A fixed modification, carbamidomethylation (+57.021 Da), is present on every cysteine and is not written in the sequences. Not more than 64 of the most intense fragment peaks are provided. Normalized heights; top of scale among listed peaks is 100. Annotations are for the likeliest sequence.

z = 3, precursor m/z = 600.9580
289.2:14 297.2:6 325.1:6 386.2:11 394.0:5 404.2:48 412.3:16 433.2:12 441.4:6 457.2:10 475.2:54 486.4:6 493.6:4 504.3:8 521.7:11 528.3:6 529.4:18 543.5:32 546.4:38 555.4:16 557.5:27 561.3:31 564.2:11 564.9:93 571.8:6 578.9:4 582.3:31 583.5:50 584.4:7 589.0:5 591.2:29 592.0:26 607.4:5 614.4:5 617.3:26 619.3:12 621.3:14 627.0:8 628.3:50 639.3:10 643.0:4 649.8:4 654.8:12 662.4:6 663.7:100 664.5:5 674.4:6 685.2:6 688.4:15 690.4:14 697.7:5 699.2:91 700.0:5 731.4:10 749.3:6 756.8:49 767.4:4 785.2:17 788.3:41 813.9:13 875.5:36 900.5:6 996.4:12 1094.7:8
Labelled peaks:
289.2 y3 +GGR
404.2 y4 +D
475.2 y5 +A
546.4 y6 +A
617.3 y7 +A
688.4 y8 +A
582.3 y20 3+
900.5 b10
486.4 b11 2+ +A
521.7 b12 2+ +A
557.5 b13 2+ +A
628.3 b15 2+ +AA
663.7 b16 2+ +A
699.2 b17 2+ +A
756.8 b18 2+ +D
813.9 b20 2+ +GG
386.2 y4-H2O
457.2 y5-H2O
528.3 y6-H2O
607.4 y15-H2O 2+
619.3 b15-H2O 2+
654.8 b16-H2O 2+
690.4 b17-H2O 2+
ID: GRELGGDSGAAAAAAAADGGR (confident, 99%)
Theoretical neutral mass: 1799.8511 Da; Mass error: +0.6 ppm; Share of listed intensity explained: 52%; Bond coverage: 11 of 20; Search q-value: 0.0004; From protein: Major ampullate spidroin 3B variant 2 (MaSp3B2, A0A8X7BMF5)

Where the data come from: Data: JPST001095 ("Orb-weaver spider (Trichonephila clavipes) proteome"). The sample is from Trichonephila clavipes. Sample details: material: dragline silk. Proteolysis was carried out with trypsin. Spectrometer: LTQ Orbitrap. The fragment scans are low resolution (about ±0.5 m/z).